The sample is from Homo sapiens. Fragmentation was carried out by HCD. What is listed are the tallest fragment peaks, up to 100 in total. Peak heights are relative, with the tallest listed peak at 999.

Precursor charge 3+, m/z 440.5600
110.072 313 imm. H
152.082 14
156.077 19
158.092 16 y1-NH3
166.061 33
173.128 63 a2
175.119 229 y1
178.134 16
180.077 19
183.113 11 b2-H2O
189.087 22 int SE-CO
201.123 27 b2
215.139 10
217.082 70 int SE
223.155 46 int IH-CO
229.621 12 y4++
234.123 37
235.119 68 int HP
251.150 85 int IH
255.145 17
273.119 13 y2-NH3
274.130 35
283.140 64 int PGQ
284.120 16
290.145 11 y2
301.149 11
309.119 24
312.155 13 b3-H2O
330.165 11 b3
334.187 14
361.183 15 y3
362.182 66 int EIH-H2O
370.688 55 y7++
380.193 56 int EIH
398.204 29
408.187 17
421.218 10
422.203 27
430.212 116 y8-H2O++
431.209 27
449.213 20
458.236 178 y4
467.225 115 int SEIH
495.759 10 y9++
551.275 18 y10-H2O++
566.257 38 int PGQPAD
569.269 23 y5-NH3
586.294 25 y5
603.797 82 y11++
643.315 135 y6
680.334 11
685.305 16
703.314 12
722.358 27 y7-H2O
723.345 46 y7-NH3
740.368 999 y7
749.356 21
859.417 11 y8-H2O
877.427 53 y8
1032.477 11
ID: ISEIHPGQPADR (confidence 0.99)
PTMs: none
Chemical formula: C56H90N18O19
Mass error: -3.6 ppm
Bond coverage: 11 of 11
Protein match: Golgi-associated PDZ and coiled-coil motif-containing protein (GOPC, Q9HD26)